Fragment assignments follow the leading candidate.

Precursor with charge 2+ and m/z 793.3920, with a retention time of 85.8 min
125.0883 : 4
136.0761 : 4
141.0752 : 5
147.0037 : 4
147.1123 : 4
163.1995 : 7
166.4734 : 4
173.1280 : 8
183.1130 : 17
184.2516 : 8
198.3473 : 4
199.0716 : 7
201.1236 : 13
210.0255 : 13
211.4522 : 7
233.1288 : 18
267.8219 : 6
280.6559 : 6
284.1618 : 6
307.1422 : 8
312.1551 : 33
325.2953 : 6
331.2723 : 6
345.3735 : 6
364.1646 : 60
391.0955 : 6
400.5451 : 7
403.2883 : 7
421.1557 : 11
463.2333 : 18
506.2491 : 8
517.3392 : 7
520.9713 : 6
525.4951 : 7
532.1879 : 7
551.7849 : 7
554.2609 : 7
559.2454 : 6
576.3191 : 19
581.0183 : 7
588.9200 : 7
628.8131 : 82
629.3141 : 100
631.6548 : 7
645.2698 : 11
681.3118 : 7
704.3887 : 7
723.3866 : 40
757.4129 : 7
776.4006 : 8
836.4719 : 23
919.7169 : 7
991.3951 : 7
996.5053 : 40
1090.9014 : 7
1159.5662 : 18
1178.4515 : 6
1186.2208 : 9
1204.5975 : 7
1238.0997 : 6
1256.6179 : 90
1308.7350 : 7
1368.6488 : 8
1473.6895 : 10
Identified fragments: 147.1123 -> y1 +K, 307.1422 -> y2 +C[Carbamidomethyl], 364.1646 -> y3 +G, 463.2333 -> y4 +V, 576.3191 -> y5 +L, 723.3866 -> y6 +F, 836.4719 -> y7 +L, 996.5053 -> y8 +C[Carbamidomethyl], 1159.5662 -> y9 +Y, 1256.6179 -> y10 +P, 628.8131 -> y10++, 201.1236 -> b2 +LS, 183.1130 -> b2-H2O, 312.1551 -> b3-H2O, 1204.5975 -> b10-H2O, 173.1280 -> a2, 421.1557 -> internal-PYC[Carbamidomethyl], 681.3118 -> internal-PYC[Carbamidomethyl]LF, 136.0761 -> imm(Y), 629.3141 -> y10++ isotope
First choice: LSEPYC[Carbamidomethyl]LFLVGC[Carbamidomethyl]K (confidence 0.99)
Elemental formula: C72H112N16O20S2 | Intensity explained: 66% | Backbone bonds with an ion: 11 of 12 | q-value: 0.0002 | Organism: Dehalococcoides mccartyi | Precursor neutral mass: 1584.769 Da

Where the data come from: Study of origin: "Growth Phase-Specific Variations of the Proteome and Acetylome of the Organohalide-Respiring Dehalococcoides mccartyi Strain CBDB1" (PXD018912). The biological source of the sample is Dehalococcoides mccartyi CBDB1. The study examines how the proteome and the lysine acetylome of the organohalide-respiring bacterium Dehalococcoides mccartyi strain CBDB1 change across growth phases when it grows on 1,2,3-trichlorobenzene. Triplicate cultures were harvested in exponential and stationary phase. A second experiment also covered the inoculum and a control culture without electron acceptor, alongside transcript quantification of reductive dehalogenase genes. The digestion used trypsin.